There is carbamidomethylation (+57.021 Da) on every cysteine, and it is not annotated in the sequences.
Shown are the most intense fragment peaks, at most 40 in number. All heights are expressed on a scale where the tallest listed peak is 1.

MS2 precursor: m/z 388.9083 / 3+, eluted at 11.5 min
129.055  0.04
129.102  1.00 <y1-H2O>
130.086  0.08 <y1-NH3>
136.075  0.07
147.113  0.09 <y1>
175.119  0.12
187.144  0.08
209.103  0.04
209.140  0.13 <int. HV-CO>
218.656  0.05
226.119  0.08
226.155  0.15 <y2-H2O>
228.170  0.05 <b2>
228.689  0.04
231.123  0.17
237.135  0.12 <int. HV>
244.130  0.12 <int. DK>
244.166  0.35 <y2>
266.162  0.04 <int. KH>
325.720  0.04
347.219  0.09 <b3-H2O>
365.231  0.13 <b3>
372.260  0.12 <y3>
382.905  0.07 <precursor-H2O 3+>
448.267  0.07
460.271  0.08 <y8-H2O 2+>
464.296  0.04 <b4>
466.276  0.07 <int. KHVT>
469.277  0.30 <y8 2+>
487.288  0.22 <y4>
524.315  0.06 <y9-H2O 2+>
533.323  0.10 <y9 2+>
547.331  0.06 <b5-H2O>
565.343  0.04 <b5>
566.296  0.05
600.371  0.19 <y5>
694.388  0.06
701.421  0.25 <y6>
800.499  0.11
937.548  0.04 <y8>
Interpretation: VKHVTLDKPK
Reliability: 99%
Mass error: +0.4 ppm
Intensity explained: 80%
Bonds covered: 9 of 9
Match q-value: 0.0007
Observed mass: 1163.703 Da
Order not fixed by the main ion series: none

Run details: Digestion: trypsin. The spectra come from Q Exactive HF, and fragmentation was by HCD.